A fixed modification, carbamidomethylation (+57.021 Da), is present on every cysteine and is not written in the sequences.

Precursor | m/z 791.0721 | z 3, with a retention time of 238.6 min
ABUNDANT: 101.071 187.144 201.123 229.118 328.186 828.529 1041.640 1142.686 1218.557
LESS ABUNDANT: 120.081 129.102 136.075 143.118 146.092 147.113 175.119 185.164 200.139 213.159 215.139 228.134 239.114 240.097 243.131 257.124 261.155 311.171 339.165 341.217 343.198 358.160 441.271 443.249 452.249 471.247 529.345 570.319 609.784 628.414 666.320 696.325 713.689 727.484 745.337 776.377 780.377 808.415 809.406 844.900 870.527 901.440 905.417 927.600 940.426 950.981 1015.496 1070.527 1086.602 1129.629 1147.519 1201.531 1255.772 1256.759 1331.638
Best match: TIQQVIEDIIANQEEEEKNK
Estimated confidence: 0.99
Next best: nothing close
Chemical formula: C100H167N27O39
Precursor error: +1.3 ppm
Intensity explained: 40%
Bonds covered: 13 of 19
Species: Homo sapiens
Neutral mass: 2370.194 Da
Order not shown by the fragments: T1-I2, D8-I9, N12-Q13, E15-K18
Fragment annotation: a(2)+ 187.144 | y(10)+ 1218.557 | immonium Q 101.071 | b(2)+ 215.139 | int IED 358.160 | y(15)++ 901.440 | y(14)++ 844.900 | y(9)+ 1147.519 | int IEDI 471.247 | y(11)+ 1331.638 | y(18)-NH3++ 1070.527 | b(3)+ 343.198 | y(1)-H2O+ 129.102 | y(2)+ 261.155 | y(16)++ 950.981 | y(13)++ 780.377 | y(7)+ 905.417 | b(5)+ 570.319 | y(11)++ 666.320 | int QVI 341.217 | y(10)-NH3+ 1201.531 | y(6)+ 776.377 | y(10)++ 609.784 | y(1)+ 147.113

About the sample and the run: Origin (species): Homo sapiens. Sample details: material: ejaculated spermatozoa. Digestion: trypsin. The fragmentation method was HCD.